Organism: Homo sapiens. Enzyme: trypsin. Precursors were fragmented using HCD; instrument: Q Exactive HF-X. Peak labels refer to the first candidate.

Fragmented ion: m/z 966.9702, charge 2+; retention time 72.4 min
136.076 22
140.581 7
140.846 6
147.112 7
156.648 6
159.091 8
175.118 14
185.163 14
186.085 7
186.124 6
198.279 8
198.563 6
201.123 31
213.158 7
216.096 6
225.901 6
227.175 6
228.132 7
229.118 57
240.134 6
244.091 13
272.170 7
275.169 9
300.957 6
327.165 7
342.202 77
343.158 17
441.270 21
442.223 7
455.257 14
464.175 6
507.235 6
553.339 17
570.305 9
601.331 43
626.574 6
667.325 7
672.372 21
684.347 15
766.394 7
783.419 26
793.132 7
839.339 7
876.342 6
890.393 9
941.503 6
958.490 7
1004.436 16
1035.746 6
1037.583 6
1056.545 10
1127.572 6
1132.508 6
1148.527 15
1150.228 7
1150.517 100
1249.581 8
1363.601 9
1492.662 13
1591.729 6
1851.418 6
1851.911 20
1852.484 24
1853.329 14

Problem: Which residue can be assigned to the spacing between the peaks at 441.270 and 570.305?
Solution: Subtraction gives 129.035, which matches the residue mass of glutamate (E) (129.043).

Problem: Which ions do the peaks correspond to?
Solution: y2 +KQ at 275.169, y5 +PTQ at 601.331, y6 +A at 672.372, y8 +CD at 890.393, y10 +PY at 1150.517, y11 +V at 1249.581, y12 +N at 1363.601, y13 +E at 1492.662, y14 +V at 1591.729, b2 +DL at 229.118, b3 +L at 342.202, b4 +V at 441.270, b5 +E at 570.305, b6 +N at 684.347, b7 +V at 783.419, y10-H2O at 1132.508, b6-NH3 at 667.325, b7-NH3 at 766.394, a2 at 201.123, internal LV-CO at 185.163, internal LV at 213.158, internal EN-CO at 216.096, internal LL at 227.175, internal EN at 244.091, internal PTQ at 327.165, internal VEN at 343.158, internal VENV at 442.223, internal PTQK at 455.257, immonium Y at 136.076

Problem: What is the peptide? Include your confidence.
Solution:
#1 DLLVENVPYCDAPTQKQ, very strong

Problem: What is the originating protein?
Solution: Complex III assembly factor LYRM7 (LYRM7, Q5U5X0), residues 88 to 104.

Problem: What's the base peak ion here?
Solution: At m/z 1150.517 the ion is y10, which denotes the last 10 residues (PYCDAPTQKQ), charge 1+.

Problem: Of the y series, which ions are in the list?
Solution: y2, y5, y6, y8, y10, y11, y12, y13 and y14.